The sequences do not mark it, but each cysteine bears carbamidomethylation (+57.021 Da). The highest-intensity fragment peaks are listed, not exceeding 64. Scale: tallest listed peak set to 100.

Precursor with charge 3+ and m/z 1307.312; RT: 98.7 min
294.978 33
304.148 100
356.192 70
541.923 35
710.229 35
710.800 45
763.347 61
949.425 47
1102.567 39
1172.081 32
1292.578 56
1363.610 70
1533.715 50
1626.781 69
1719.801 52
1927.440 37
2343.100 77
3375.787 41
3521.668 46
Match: AGQVVTIWAAGAGATHSPPTDLVWK[+42.0106]AQNTWGCGNSLR, probability 60%
Annotated peaks:
294.978 33 ?
304.148 100 ?
356.192 70 b4
541.923 35 ?
710.229 35 ?
710.800 45 ?
763.347 61 y7
949.425 47 y8
1102.567 39 ?
1172.081 32 ?
1292.578 56 y11
1363.610 70 y12
1533.715 50 y13
1626.781 69 ?
1719.801 52 y14
1927.440 37 ?
2343.100 77 ?
3375.787 41 ?
3521.668 46 ?

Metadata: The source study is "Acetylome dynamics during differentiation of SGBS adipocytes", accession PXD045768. Origin (species): Homo sapiens. Recorded for this sample: strain: SGBS; material: differentiating adipocytes (cells); treatment: adipogenic differentiation; extract: acetyl-lysine immunoaffinity enriched peptides. The protease here was trypsin. MS used: Q Exactive HF.